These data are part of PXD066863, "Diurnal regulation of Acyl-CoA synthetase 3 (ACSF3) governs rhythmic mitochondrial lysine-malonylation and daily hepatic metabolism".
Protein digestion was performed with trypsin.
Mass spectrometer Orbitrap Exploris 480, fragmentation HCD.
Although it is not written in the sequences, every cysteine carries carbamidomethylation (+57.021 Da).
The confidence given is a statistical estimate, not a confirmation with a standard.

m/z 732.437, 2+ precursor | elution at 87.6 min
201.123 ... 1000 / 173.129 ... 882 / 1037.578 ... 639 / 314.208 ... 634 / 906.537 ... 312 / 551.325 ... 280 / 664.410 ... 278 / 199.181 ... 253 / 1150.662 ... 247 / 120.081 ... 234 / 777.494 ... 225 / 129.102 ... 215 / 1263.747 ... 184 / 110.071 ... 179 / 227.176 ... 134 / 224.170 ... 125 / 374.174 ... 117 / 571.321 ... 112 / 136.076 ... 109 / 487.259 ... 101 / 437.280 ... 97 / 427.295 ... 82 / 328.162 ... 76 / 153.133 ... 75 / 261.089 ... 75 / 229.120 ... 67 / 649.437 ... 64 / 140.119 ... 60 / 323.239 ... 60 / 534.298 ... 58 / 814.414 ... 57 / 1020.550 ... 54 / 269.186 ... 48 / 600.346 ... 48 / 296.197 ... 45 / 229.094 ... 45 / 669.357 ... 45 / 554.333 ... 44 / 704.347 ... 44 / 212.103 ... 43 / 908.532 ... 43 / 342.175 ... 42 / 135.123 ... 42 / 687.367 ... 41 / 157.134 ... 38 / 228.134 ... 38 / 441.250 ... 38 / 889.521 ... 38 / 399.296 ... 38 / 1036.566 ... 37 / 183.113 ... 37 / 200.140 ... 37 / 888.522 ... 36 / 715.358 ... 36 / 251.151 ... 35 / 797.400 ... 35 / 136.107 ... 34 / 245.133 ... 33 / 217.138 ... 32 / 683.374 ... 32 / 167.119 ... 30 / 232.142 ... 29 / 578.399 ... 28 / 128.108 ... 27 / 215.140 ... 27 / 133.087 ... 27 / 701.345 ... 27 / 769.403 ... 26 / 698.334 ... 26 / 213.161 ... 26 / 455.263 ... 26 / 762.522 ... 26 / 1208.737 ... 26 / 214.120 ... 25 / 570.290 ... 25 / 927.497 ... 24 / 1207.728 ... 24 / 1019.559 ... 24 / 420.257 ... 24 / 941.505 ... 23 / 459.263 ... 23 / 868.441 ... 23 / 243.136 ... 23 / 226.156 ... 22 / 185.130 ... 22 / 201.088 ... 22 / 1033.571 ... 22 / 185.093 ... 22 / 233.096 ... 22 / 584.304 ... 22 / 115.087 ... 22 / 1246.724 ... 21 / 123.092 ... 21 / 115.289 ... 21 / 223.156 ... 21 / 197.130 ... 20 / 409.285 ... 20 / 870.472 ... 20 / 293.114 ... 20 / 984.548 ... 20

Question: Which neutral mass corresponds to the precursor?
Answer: M = (m/z − 1.00728) × 2 = 1462.859 Da.

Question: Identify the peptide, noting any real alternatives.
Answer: TVLIMELINNVAK[+6.0201] - 99%

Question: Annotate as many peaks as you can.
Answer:
y1-H2O: 135.123
y1-NH3: 136.107
y1: 153.133
a2: 173.129
b2-H2O: 183.113
internal-LI-CO: 199.181
internal-IN-CO: 200.140
b2: 201.123
internal-VL: 213.161
internal-NV: 214.120
internal-EL-CO: 215.140
internal-IM-CO: 217.138
y2: 224.170
internal-LI: 227.176
internal-IN: 228.134
internal-NN: 229.094
internal-ME-CO: 233.096
internal-EL: 243.136
internal-IM: 245.133
internal-ME: 261.089
b3-H2O: 296.197
b3: 314.208
y3: 323.239
internal-NNV: 328.162
internal-INN: 342.175
internal-IME: 374.174
a4: 399.296
b4-H2O: 409.285
y4-NH3: 420.257
b4: 427.295
y4: 437.280
internal-LINN: 455.263
internal-LIME: 487.259
y5-NH3: 534.298
y5: 551.325
y6: 664.410
y7: 777.494
y8-H2O: 888.522
y8-H2O 13C: 889.521
y8: 906.537
y9-H2O: 1019.559
y9-NH3: 1020.550
y9: 1037.578
y10: 1150.662
y11-NH3: 1246.724
y11: 1263.747

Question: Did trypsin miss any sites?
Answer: Zero.